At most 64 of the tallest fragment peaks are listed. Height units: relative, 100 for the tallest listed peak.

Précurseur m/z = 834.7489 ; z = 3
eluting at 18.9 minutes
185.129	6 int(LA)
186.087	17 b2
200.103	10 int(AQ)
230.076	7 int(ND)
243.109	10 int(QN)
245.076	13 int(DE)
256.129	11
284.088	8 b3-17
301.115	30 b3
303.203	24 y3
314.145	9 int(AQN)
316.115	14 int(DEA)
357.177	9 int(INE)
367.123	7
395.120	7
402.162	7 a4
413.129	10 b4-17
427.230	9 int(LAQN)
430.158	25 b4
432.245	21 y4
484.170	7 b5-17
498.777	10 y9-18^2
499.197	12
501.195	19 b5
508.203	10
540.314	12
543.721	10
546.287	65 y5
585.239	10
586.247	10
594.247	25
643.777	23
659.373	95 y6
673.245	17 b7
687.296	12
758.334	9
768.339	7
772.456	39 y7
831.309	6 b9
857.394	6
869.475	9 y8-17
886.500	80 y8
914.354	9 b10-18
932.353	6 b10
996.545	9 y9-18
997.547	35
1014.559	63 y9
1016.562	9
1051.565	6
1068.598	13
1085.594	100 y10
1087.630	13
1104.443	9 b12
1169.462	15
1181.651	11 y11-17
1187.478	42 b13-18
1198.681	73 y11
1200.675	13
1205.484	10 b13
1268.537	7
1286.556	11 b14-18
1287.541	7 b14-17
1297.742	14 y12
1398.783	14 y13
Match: ANDEAGDGTTTATVLAQNIINEGVK
P(correct): 99%
Modifications: none; Theoretical neutral mass: 2501.2245 Da; Intensity explained: 77%; Bonds covered: 18 of 24; Neutral mass: 2501.225 Da; Residues whose order the peaks leave open: A1-N2, G6-D7, G8-T9, T11-A12, G23-K25

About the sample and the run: For digestion, trypsin was used. Tandem mass spectra were obtained on Q Exactive HF.